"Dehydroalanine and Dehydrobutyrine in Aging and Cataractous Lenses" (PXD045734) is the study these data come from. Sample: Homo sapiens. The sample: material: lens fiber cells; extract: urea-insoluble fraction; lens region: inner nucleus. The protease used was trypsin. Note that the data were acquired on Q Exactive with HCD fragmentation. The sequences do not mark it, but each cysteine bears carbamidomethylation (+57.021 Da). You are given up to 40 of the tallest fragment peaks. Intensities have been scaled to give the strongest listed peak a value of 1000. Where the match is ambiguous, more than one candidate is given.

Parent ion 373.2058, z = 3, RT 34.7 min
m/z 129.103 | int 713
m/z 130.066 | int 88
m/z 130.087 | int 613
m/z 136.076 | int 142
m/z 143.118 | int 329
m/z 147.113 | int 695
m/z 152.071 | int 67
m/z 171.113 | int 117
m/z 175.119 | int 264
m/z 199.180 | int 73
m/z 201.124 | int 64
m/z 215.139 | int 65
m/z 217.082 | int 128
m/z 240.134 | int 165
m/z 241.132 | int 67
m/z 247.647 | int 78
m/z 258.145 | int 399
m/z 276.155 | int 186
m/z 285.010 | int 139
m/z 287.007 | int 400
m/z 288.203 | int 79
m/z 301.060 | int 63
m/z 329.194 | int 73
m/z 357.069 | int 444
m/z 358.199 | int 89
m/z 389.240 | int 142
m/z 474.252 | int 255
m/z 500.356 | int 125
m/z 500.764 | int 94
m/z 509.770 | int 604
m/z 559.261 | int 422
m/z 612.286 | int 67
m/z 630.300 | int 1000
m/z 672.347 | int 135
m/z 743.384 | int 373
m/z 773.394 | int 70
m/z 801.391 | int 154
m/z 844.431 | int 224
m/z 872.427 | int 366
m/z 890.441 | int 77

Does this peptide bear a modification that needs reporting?
Yes. Mods: deamidation on Q8.

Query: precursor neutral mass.
1116.596 Da. Working: subtract the proton mass 1.00728 from the m/z, then multiply by 3.

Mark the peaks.
147.113 y1 +K, 276.155 y2 +Q[Deamidated], 389.240 y3 +I, 474.252 y7++, 509.770 y8++ +A, 171.113 b2 +VA, 129.103 y1-H2O, 130.087 y1-NH3, 258.145 y2-H2O, 500.764 y8-H2O++, 143.118 a2, 329.194 int ATR, 559.261 int TRWD

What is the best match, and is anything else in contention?
VATRWDIQ[Deamidated]K (99%)